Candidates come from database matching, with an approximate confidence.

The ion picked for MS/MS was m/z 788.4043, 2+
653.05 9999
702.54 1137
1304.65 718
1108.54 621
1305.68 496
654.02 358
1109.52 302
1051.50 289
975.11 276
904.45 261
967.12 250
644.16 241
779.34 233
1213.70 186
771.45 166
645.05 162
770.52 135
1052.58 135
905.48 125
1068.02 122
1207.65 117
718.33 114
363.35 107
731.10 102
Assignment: ATVPVGFDANQLSEK - 99%
Modified residues: none; Monoisotopic mass: 1574.7940 Da; Matched intensity: 89%; Bond coverage: 7 of 14; Measured neutral mass: 1574.794 Da
Peak identities: 718.33 = y6 | 904.45 = y8 | 1051.50 = y9 | 1108.54 = y10 | 1304.65 = y12 | 653.05 = y12++ | 702.54 = y13++ | 1213.70 = b12 | 771.45 = y7-H2O | 779.34 = precursor-H2O++ | 905.48 = y8 isotope | 1052.58 = y9 isotope | 1109.52 = y10 isotope | 1305.68 = y12 isotope

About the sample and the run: The study's record names Bathymodiolus thermophilus and Bathymodiolus azoricus. Sample details: material: gill tissue. The digestion used trypsin. Low-resolution MS/MS; allow 0.5 m/z on fragment masses.